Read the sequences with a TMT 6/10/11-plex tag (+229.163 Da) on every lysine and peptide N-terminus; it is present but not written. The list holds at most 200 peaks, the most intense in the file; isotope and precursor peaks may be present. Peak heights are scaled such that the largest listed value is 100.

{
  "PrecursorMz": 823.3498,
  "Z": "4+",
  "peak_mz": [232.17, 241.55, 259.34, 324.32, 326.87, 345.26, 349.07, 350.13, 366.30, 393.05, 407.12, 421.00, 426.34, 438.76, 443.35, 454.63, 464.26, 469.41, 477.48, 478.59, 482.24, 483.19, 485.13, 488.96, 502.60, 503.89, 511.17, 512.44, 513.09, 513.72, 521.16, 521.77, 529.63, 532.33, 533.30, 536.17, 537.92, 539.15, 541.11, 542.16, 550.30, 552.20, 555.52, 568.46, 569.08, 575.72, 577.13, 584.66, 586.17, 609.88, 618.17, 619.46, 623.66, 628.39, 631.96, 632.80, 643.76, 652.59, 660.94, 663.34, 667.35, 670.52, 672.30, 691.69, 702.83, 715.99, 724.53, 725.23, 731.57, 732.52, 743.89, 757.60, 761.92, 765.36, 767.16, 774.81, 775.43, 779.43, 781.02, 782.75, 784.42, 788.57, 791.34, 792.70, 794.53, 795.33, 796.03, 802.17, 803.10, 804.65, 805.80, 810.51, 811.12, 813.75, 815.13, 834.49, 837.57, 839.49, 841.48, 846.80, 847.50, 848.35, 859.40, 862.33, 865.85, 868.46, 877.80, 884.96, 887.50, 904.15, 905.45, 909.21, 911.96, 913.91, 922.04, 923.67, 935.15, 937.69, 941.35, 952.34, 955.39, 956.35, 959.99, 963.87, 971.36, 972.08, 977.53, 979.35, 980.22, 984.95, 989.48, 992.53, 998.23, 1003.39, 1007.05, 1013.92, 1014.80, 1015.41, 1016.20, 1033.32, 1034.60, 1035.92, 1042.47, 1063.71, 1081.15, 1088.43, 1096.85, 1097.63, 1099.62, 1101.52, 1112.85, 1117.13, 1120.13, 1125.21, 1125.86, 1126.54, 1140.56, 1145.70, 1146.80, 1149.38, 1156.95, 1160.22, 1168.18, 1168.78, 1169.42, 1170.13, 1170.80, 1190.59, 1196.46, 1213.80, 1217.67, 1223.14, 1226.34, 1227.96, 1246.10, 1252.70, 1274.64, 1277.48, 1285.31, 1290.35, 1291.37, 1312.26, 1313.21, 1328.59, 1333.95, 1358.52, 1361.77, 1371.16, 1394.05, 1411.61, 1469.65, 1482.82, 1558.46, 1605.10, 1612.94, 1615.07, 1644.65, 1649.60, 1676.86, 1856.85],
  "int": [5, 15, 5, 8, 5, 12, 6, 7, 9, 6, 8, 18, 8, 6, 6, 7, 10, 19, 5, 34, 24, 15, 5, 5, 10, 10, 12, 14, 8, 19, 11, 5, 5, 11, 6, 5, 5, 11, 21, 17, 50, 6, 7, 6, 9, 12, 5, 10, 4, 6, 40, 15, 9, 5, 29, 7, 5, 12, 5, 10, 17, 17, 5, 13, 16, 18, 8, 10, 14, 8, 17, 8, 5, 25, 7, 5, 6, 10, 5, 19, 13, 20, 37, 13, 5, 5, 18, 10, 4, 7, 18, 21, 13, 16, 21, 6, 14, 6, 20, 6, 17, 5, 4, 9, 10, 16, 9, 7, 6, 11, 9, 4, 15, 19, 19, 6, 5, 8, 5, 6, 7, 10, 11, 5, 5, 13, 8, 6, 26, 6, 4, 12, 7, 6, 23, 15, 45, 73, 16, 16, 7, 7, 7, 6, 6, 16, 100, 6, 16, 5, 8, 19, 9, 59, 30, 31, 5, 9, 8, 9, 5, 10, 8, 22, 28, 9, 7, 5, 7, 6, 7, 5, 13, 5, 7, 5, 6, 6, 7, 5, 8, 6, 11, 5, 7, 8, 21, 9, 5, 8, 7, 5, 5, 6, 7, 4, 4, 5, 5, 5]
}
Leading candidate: DHSTGGGNSGYADNNESNNHWNNSQGDGR 99%
Mods: only the fixed ones
Elemental formula: C127[13C]4H189N46[15N]O54
Error: +3.3 ppm
Intensity explained: 29%
Bonds covered: 18 of 28
Peak labels: 232.17 -> y(2), 241.55 -> b(2)^2, 345.26 -> b(1), 464.26 -> b(2)-H2O, 478.59 -> b(8)^2, 482.24 -> b(2), 532.33 -> y(5), 539.15 -> y(14)^3, 550.30 -> b(10)^2, 619.46 -> y(6), 631.96 -> b(11)^2, 667.35 -> b(12)^2, 670.52 -> b(4), 731.57 -> y(19)^3, 784.42 -> b(6), 841.48 -> b(7), 847.50 -> y(8), 848.35 -> y(8) M+1, 922.04 -> y(16)^2, 955.39 -> b(8), 979.35 -> y(17)^2, 1015.41 -> y(18)^2, 1033.32 -> y(9), 1042.47 -> b(9), 1096.85 -> y(19)^2, 1099.62 -> b(10), 1125.21 -> y(20)^2, 1168.78 -> y(21)^2, 1361.77 -> y(26)^2, 1371.16 -> b(24)-H2O^2, 1676.86 -> b(15)

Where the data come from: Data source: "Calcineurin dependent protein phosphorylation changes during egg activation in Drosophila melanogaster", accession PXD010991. The analysed material came from Drosophila melanogaster. The study examines how the calcium-activated phosphatase calcineurin regulates protein phosphorylation and abundance during egg stimulation in Drosophila. Mature oocytes and activated unfertilized eggs from control females and from females with germline calcineurin perturbation (CanB2 knockdown or constitutively active CnA) were compared by TMT10plex-labelled global proteomics and TiO2-enriched phosphoproteomics. Sample details: material: mature oocytes and activated unfertilized eggs (mixed in TMT set); extract: global proteome (high-pH reversed-phase fractions combined); mixed conditions: control and calcineurin-perturbed germline, oocyte and activated egg. Proteolytic enzyme: trypsin. The instrument was Orbitrap Fusion. Fragments were measured at unit resolution, so match them within 0.5 m/z.